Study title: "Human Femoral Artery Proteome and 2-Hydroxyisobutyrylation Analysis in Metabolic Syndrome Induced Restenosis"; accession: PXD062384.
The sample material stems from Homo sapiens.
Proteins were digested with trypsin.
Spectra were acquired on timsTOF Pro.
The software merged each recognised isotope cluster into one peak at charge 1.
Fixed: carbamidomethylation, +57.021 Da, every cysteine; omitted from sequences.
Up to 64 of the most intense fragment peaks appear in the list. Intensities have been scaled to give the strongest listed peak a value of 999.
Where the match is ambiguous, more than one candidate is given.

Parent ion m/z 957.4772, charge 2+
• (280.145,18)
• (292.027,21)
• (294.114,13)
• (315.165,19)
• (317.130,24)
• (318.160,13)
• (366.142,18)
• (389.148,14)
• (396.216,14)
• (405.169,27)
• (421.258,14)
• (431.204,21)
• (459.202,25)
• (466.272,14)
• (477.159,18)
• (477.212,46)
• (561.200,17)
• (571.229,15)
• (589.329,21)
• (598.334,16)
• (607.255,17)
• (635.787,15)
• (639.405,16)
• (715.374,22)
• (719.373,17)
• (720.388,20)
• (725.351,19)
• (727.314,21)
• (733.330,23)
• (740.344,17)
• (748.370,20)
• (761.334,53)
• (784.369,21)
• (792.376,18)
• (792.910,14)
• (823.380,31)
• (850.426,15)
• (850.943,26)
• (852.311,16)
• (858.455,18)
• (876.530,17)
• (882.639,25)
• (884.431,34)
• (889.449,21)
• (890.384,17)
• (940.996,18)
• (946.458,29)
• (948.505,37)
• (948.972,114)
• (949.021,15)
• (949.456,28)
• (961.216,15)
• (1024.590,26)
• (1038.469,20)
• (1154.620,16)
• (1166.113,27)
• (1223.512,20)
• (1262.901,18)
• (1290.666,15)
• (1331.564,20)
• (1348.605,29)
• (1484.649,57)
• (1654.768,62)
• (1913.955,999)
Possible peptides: {"NTNFFHESGLEAHVALK": "99%"}
Mods: none
Calculated mass: 1912.9432 Da
Error: -1.7 ppm
Share of listed intensity explained: 61%
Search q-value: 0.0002
Source protein: Apolipoprotein B-100 (APOB, P04114)
Termini: one end was not made by the enzyme
Fragment assignments:
y10	1024.590
y12	1290.666
y13++	719.373
y14++	792.910
b4	477.212
b6	761.334
b7	890.384
b13	1484.649
b14++	792.376
b15	1654.768
b16++	884.431
b4-H2O	459.202
b5-NH3	607.255
precursor-NH3++	948.972
precursor	1913.955
int. HVAL	421.258